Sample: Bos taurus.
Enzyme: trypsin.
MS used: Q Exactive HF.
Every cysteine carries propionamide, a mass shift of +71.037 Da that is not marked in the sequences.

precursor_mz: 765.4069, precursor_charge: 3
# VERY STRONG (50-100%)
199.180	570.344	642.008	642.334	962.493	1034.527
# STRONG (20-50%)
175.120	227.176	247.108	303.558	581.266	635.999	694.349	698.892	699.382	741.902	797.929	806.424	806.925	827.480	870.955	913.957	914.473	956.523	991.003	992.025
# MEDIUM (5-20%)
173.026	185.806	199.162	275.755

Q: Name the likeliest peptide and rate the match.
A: LLSGPSQESPQTLEKEPQGLR
Confidence: 0.99

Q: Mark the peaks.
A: y19^2 1034.53; a2 199.18; y17^2 962.49; y5 570.34; b2 227.18; y6 699.38; y18^2 991.00; y1 175.12; y7 827.48; y8 956.52; y16^2 913.96; y14^2 M+1 806.93; y13^2 741.90; y14^2 806.42

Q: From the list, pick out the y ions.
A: y1, y5, y6, y7, y8, y13, y14, y16, y17, y18 and y19.

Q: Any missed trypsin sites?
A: Uncut after K15; total 1.